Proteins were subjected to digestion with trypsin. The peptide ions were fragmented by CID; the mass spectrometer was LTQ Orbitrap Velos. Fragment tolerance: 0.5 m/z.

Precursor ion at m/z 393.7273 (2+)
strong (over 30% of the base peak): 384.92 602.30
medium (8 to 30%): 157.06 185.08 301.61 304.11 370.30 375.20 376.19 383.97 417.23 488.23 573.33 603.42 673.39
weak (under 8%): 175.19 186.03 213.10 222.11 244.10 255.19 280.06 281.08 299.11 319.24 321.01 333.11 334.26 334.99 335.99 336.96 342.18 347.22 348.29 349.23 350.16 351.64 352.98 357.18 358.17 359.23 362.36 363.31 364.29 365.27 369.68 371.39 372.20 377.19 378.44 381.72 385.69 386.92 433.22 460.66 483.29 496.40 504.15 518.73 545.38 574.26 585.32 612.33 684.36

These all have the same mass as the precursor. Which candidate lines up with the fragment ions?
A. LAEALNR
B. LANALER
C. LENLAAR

It's B: LANALER.

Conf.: very high, 99%
Peak assignments:
m/z 602.30: y5
m/z 384.92: p-H2O^2+
m/z 185.08: b2
m/z 417.23: y3
m/z 488.23: y4
m/z 157.06: y1-H2O or a2
m/z 673.39: y6
m/z 370.30: b4
m/z 304.11: y2
m/z 301.61: y5^2+
m/z 603.42: y5 isotope
m/z 299.11: b3
m/z 175.19: y1
m/z 483.29: b5
m/z 612.33: b6
m/z 585.32: y5-NH3